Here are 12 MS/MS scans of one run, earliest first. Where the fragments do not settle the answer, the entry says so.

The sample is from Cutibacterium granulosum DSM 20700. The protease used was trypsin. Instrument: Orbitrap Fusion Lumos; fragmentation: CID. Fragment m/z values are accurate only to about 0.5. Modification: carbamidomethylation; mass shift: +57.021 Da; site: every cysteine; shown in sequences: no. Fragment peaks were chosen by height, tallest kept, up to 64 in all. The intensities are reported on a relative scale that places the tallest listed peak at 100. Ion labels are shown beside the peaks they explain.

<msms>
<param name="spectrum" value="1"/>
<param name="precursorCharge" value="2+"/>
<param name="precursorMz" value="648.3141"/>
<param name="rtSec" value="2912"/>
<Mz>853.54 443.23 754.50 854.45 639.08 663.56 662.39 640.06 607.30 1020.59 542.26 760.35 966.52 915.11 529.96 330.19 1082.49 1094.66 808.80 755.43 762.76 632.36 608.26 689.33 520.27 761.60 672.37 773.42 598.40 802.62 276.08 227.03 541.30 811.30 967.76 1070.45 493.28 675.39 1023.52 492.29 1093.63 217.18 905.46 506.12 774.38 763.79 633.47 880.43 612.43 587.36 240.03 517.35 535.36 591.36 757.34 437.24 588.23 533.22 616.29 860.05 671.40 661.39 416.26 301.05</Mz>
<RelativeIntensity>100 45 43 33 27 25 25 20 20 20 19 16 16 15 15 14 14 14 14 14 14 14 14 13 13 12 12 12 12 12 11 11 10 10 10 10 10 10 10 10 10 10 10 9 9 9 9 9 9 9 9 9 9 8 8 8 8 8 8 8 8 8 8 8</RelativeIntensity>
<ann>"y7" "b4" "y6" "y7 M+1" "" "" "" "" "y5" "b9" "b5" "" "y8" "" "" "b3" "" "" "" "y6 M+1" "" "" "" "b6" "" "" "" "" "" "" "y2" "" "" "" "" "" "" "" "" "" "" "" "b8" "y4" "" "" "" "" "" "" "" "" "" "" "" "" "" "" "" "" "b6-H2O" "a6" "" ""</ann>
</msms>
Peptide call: TPMIVFTN[+0.9840]DEK - 0.95

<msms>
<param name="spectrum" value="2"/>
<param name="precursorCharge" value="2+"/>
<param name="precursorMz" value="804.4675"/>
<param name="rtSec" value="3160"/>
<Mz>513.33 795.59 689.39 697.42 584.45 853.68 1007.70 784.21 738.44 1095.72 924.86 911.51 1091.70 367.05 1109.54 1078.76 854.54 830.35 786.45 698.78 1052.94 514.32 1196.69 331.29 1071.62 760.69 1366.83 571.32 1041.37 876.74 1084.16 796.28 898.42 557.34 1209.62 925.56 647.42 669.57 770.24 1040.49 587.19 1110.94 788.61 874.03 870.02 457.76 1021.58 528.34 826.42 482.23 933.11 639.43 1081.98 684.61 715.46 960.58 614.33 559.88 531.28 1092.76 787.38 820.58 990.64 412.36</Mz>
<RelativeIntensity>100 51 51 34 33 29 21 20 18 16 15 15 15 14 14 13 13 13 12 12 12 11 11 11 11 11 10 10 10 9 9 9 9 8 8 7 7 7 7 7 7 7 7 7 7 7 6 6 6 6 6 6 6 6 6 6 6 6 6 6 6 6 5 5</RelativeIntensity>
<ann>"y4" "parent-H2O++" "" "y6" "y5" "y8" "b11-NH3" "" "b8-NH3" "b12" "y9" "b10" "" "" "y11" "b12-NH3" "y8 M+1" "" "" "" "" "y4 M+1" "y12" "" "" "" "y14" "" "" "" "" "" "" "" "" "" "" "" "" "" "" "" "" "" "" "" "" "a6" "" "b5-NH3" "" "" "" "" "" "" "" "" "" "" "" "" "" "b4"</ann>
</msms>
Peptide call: QIGISGQAGVLAPQLR - 0.99

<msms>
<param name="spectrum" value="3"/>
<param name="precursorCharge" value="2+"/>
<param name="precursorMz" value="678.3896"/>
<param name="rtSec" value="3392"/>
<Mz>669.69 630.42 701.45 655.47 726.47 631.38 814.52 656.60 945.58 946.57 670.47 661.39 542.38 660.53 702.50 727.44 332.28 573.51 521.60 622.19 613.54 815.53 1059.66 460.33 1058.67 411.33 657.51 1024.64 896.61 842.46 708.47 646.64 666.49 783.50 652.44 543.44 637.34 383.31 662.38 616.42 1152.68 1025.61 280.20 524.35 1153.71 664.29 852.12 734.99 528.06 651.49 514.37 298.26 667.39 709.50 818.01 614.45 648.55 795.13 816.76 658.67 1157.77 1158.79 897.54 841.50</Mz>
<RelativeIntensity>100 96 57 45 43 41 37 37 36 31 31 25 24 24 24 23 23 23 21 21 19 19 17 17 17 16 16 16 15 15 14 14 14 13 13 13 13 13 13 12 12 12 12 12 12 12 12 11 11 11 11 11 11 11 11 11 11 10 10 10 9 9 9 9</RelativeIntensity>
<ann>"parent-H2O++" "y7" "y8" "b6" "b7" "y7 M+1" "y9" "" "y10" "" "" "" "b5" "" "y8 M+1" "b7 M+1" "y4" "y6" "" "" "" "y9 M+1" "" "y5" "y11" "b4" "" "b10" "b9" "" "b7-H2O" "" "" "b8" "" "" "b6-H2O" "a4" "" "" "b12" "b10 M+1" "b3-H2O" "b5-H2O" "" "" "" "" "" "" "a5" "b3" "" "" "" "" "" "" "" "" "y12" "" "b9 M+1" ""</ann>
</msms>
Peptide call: PTVIMLAGLQGAGK - 0.99

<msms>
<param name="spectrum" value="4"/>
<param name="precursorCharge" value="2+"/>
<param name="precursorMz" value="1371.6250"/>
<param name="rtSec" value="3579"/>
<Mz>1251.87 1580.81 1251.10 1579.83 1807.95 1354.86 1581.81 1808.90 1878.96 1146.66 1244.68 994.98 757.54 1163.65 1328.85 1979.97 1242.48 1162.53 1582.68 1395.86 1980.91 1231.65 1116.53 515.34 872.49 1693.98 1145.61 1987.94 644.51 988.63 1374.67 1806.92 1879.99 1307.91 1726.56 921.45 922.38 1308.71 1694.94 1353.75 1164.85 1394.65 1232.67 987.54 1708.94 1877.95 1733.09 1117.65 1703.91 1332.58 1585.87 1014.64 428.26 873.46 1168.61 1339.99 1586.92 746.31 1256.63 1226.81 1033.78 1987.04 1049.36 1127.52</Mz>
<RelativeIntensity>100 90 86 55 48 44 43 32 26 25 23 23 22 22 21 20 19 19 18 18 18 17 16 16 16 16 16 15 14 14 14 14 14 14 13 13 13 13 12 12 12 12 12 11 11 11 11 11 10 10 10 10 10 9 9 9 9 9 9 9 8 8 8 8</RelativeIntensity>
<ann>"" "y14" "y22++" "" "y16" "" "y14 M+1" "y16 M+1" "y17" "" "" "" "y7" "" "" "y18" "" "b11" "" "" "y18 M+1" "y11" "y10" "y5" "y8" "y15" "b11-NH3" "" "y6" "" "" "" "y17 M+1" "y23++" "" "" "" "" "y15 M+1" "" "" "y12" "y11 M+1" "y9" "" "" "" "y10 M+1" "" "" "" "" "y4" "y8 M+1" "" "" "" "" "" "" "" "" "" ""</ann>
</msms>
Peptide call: GAIPCTYTANIGQ[+0.9840]YDEDDIESVPGR - 0.70 or GAIPCTYTAN[+0.9840]IGQYDEDDIESVPGR - 0.15

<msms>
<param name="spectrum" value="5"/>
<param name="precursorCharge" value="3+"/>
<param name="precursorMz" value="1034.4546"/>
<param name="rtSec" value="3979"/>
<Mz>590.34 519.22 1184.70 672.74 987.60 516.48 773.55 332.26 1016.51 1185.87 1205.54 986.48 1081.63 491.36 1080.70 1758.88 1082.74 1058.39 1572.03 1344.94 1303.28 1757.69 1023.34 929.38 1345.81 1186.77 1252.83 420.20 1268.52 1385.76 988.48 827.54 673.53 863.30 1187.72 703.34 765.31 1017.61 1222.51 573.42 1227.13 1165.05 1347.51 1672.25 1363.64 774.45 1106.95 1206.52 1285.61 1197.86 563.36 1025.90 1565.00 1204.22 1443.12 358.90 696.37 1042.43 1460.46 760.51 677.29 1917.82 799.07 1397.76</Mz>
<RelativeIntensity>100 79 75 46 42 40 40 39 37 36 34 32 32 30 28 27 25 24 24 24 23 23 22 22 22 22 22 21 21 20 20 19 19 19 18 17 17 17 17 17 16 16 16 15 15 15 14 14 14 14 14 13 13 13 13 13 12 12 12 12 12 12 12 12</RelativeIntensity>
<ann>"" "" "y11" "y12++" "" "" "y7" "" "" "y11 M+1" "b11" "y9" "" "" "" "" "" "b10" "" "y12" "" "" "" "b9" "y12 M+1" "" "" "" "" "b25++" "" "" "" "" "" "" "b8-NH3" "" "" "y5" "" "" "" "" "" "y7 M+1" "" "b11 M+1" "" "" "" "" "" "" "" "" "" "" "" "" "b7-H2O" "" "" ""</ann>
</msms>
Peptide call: TSGQASYSM[+15.9949]EFDSYGECPTNVAEEIIAK selected as M+1 - 0.55 or TSGQASYSM[+15.9949]EFDSYGECPTN[+0.9840]VAEEIIAK - 0.25 or TSGQ[+0.9840]ASYSM[+15.9949]EFDSYGECPTNVAEEIIAK - 0.05

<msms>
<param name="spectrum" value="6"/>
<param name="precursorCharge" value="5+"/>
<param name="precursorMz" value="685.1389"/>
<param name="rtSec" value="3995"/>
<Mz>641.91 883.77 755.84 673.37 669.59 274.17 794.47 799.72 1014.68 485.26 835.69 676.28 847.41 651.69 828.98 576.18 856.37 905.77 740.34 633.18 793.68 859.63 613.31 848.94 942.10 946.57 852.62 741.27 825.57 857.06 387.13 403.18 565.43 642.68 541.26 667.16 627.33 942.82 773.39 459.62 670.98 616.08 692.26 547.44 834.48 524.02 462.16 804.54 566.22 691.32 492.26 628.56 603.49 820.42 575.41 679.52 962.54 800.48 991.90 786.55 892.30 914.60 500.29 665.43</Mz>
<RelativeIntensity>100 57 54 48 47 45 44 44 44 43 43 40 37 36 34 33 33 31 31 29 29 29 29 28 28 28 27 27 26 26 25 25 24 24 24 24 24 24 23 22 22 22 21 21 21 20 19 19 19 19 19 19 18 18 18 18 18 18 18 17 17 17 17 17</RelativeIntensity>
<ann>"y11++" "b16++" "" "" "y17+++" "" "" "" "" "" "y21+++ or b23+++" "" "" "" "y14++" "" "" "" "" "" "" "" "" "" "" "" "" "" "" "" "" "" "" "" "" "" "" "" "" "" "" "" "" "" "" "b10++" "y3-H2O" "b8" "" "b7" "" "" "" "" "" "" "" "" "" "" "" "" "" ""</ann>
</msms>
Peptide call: DKGDFGAINQLEKDYAFNLGGHIN[+0.9840]HSVFWK - 0.60 or DKGDFGAINQLEKDYAFN[+0.9840]LGGHINHSVFWK - 0.15

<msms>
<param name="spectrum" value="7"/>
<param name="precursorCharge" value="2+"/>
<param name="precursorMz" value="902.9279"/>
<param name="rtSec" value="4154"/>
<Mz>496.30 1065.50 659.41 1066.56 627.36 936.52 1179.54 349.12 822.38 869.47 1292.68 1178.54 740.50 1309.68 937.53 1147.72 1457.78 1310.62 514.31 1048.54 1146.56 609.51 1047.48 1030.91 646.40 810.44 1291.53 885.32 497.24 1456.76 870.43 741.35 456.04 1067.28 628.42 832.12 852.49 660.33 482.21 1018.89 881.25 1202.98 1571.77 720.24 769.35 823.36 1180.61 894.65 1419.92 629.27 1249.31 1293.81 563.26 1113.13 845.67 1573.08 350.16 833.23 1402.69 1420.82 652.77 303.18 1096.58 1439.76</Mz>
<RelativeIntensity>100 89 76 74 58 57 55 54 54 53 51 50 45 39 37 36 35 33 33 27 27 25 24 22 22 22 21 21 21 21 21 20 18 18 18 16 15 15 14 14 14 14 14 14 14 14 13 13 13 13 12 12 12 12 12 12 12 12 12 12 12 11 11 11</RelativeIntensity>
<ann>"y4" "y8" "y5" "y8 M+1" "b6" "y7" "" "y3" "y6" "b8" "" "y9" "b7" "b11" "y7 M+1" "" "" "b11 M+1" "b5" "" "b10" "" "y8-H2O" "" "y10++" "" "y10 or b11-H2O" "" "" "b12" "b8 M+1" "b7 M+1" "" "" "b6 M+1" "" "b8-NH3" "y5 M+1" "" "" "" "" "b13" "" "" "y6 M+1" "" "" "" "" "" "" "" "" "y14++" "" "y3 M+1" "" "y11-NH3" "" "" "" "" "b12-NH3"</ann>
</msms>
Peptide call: DAAQQLLENYYFN[+0.9840]SK - 0.95

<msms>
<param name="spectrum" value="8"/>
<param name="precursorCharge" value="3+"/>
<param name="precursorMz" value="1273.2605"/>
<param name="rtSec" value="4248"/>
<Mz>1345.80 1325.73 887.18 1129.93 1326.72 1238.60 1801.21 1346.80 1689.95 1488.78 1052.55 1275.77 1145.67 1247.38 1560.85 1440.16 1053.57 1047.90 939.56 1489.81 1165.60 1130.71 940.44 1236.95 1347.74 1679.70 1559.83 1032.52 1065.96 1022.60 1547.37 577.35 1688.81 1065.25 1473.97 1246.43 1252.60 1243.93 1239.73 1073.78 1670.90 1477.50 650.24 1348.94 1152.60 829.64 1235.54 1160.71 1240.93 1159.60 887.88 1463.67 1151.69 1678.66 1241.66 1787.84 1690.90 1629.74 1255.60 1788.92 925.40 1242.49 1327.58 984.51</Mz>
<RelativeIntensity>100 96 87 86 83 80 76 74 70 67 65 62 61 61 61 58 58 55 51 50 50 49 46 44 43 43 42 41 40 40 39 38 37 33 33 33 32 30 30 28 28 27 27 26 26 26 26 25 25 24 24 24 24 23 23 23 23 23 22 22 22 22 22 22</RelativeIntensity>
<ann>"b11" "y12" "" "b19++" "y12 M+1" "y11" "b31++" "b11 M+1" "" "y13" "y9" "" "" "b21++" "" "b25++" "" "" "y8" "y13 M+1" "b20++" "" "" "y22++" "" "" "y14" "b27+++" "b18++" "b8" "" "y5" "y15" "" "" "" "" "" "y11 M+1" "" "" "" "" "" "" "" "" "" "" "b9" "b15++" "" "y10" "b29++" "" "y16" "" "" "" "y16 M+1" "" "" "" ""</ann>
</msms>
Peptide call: TEFLFLDRHDAPSQ[+0.9840]DEQVEAYSSVLNTFDEDAK - 0.35 or TEFLFLDRHDAPSQDEQ[+0.9840]VEAYSSVLNTFDEDAK - 0.30 or TEFLFLDRHDAPSQDEQVEAYSSVLNTFDEDAK selected as M+1 - 0.15

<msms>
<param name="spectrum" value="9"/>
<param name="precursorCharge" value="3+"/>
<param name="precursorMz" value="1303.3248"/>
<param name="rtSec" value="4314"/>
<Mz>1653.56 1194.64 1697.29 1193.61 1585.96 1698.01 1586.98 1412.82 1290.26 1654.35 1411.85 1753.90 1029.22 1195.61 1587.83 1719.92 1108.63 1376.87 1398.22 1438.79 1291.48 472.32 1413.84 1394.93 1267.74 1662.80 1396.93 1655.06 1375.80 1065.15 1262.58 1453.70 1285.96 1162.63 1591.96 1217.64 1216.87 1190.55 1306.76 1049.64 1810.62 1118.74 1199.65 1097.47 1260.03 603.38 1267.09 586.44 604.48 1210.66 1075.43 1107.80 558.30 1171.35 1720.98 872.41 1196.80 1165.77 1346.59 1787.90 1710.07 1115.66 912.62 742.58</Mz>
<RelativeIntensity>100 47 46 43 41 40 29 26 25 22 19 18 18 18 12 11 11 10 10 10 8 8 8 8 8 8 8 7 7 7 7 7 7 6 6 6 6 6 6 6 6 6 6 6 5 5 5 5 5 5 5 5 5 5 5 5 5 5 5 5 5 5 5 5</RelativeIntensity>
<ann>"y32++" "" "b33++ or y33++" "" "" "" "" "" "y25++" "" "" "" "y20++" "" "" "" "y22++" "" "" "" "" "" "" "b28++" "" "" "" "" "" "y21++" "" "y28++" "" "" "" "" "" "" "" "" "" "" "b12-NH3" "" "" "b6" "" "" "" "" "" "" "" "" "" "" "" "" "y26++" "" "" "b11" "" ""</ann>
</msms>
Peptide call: FAALLSPSSQLTIFTDSAPVATSASTHSTCDVQ[+0.9840]LIGGR - 0.35

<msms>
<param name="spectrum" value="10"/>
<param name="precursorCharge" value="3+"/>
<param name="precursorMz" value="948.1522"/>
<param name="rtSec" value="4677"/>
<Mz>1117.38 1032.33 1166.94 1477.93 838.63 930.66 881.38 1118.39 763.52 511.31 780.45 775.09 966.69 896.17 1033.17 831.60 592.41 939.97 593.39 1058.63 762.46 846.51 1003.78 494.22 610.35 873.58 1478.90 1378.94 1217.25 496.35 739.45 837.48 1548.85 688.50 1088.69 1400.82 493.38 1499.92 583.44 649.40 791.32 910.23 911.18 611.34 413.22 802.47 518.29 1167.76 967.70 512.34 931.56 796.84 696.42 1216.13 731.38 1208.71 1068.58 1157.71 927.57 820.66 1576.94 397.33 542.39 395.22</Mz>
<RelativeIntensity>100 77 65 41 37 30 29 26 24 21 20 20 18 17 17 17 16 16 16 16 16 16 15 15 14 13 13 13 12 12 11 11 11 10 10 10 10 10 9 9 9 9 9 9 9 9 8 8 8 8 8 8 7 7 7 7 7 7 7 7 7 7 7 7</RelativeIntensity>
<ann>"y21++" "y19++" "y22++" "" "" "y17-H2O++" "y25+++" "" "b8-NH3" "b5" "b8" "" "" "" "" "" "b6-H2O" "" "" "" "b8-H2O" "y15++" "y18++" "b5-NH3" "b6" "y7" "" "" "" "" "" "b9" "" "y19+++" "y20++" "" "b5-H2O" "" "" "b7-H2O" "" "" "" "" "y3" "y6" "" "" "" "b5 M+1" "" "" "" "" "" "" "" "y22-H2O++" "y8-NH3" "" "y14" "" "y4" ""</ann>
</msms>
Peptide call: NSPLVVGLGQGEN[+0.9840]FLASDVAAFIEHTR - 0.70 or NSPLVVGLGQ[+0.9840]GENFLASDVAAFIEHTR - 0.15

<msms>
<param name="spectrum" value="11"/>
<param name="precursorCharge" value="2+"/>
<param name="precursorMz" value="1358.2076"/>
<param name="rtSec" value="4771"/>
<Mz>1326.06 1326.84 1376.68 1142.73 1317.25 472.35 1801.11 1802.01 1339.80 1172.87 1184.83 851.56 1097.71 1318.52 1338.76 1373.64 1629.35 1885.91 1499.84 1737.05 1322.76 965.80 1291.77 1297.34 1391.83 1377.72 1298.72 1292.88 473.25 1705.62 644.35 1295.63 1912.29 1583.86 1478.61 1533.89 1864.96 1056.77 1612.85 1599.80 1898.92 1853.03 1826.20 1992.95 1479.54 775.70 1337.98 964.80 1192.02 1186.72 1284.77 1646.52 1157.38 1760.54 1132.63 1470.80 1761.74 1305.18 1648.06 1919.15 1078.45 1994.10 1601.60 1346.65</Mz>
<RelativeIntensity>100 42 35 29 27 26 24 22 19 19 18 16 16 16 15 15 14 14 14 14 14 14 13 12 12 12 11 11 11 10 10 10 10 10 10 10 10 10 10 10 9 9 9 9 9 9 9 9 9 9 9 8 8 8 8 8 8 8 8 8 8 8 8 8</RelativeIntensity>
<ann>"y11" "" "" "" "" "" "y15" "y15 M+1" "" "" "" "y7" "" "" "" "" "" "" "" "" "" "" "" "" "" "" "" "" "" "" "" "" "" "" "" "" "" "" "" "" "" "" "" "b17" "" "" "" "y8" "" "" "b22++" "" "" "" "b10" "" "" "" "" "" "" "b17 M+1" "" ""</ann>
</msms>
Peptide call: LSNEELLDAFKEM[+15.9949]TLIELSEFVK selected as M+1 - 0.60 or EQALGEDTMRELERQVLLTVLDR selected as M+1 - 0.10

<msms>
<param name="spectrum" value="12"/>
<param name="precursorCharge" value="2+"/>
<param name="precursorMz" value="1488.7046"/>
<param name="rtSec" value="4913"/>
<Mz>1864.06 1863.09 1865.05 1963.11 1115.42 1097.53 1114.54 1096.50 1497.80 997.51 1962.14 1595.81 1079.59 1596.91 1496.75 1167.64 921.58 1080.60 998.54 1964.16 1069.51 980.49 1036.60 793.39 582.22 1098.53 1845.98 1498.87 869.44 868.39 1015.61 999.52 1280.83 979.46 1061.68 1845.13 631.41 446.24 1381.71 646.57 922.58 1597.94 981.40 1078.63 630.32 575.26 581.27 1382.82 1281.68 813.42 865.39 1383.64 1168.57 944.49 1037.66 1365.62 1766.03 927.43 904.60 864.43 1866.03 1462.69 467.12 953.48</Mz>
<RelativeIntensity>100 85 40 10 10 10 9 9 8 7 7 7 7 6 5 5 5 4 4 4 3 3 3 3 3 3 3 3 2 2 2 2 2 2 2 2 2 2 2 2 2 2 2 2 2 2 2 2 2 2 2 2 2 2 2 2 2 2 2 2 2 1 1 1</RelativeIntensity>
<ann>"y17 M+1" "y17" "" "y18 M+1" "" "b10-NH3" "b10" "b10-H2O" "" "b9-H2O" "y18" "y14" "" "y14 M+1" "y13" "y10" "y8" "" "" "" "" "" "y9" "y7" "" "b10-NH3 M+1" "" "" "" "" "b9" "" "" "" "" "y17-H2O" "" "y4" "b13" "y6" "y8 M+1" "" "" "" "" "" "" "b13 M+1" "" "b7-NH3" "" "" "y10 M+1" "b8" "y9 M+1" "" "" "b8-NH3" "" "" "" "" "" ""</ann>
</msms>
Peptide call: ETAN[+0.9840]SYYNAVPGIVSEIMDQFAELTGR - 0.75 or ETANSYYN[+0.9840]AVPGIVSEIMDQFAELTGR - 0.15